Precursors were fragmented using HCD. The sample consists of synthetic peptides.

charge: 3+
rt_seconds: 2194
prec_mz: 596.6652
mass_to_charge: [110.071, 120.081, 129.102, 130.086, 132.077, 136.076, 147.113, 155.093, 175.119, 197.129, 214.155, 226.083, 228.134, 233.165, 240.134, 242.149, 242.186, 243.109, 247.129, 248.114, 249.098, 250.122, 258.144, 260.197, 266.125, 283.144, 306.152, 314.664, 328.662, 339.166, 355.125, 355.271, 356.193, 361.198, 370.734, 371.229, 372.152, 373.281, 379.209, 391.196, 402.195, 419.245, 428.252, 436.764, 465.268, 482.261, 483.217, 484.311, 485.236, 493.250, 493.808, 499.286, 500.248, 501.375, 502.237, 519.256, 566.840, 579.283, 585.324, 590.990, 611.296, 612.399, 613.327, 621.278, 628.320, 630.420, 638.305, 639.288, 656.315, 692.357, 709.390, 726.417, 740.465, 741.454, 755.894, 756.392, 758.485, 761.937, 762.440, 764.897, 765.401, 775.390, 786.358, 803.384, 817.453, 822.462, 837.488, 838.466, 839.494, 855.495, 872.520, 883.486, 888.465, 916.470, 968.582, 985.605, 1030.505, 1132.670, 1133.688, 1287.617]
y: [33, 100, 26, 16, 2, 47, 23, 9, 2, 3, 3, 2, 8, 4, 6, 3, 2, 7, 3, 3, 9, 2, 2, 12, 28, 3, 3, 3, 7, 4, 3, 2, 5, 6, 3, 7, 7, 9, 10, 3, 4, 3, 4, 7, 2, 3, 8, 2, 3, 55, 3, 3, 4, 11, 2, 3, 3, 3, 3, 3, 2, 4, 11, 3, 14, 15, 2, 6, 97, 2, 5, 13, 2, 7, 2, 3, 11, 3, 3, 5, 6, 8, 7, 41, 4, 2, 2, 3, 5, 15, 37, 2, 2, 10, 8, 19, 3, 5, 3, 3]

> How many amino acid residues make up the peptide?
It has 14 residues.

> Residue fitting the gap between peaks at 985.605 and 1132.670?
Measured gap 147.065 versus residue mass 147.068: a match to phenylalanine (F).

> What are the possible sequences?
HQLNYFLNQEKLLK, 0.99

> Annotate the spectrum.
110.071: imm. H | 120.081: imm. F | 129.102: y1-H2O+ | 130.086: y1-NH3+ | 136.076: imm. Y | 147.113: y1+ | 214.155: QL-CO internal | 228.134: LN internal | 240.134: EK-H2O internal | 242.149: QL internal | 242.186: y2-H2O+ | 243.109: NQ internal | 247.129: b4++ | 248.114: b2-H2O+ | 249.098: b2-NH3+ | 258.144: EK internal | 260.197: y2+ | 266.125: b2+ | 328.662: b5++ | 355.271: y3-H2O+ | 356.193: QLN internal | 361.198: b3-H2O+ | 370.734: y6-H2O++ | 371.229: y6-NH3++ | 372.152: NQE internal | 373.281: y3+ | 379.209: b3+ | 391.196: LNY internal | 402.195: b6++ | 428.252: y7-NH3++ | 436.764: y7++ | 484.311: EKLL internal | 485.236: LNQE internal | 493.250: b4+ | 499.286: QEKL internal | 500.248: NQEK internal | 501.375: y4+ | 519.256: QLNY internal | 566.840: y9++ | 590.990: prec-NH3+++ | 628.320: a5+ | 630.420: y5+ | 638.305: b5-H2O+ | 639.288: b5-NH3+ | 656.315: b5+ | 740.465: y6-H2O+ | 741.454: y6-NH3+ | 755.894: b12-H2O++ | 756.392: b12-NH3++ | 761.937: y12++ | 762.440: y12++ isotope | 764.897: b12++ | 765.401: b12++ isotope | 775.390: a6+ | 786.358: b6-NH3+ | 803.384: b6+ | 817.453: y13-NH3++ | 855.495: y7-NH3+ | 872.520: y7+ | 916.470: b7+ | 968.582: y8-NH3+ | 985.605: y8+ | 1030.505: b8+ | 1132.670: y9+ | 1287.617: b10+